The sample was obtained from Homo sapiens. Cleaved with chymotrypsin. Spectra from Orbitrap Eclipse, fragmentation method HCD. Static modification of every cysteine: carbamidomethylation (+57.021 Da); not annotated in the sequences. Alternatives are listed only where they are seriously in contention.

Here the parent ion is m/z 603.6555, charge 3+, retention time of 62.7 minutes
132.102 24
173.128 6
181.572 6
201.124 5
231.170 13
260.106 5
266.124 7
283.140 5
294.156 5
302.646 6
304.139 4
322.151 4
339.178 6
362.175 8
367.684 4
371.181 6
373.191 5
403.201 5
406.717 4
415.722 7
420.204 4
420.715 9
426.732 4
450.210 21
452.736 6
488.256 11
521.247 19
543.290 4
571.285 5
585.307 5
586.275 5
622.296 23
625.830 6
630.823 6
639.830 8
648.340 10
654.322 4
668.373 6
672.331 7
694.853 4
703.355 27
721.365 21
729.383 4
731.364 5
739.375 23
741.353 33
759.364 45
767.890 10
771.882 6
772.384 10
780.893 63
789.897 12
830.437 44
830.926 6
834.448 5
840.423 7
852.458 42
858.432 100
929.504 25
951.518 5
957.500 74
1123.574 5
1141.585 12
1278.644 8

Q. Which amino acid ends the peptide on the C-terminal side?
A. L/I, that is, leucine or isoleucine.

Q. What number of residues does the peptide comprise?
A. Residue count: 17.

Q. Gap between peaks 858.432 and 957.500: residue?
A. The peaks are 99.068 apart, matching valine (V) with residue mass 99.068.

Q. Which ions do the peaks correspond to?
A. y1 +L = 132.10; y2 +V = 231.17; y6 = 668.37; y8 +PS = 852.46; y8++ = 426.73; y9 +V = 951.52; b5 = 571.29; b6 +T = 672.33; b7 +S = 759.36; b8 +V = 858.43; b9 +V = 957.50; b11 +PS = 1141.59; b12 +H = 1278.64; b12++ = 639.83; b14++ +QA = 739.38; b15++ +T = 789.90; y8-H2O = 834.45; b6-H2O = 654.32; b7-H2O = 741.35; b7-H2O++ = 371.18; b8-H2O = 840.42; b8-H2O++ = 420.72; b11-H2O = 1123.57; b12-H2O++ = 630.82; b13-H2O++ = 694.85; b15-H2O++ = 780.89; b16-NH3++ = 830.93; a5 = 543.29; a7 = 731.36; a8 = 830.44; a9 = 929.50; int. TV-CO = 173.13; int. TV = 201.12; int. HQ = 266.12; int. PSH-H2O = 304.14; int. PSH = 322.15; int. PSHQ = 450.21; int. PSHQA = 521.25; int. PSHQAT = 622.30

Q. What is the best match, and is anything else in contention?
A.
1) EDRGITSVVPSHQATVL | confident

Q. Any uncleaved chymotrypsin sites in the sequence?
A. No.

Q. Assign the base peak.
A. Peak at m/z 858.432, assigned b8: the first 8 residues (EDRGITSV), charge 1+.

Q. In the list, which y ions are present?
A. y1, y2, y6, y8 and y9.

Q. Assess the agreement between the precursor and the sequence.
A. Theoretical m/z = 603.6549, thus error = +1.0 ppm.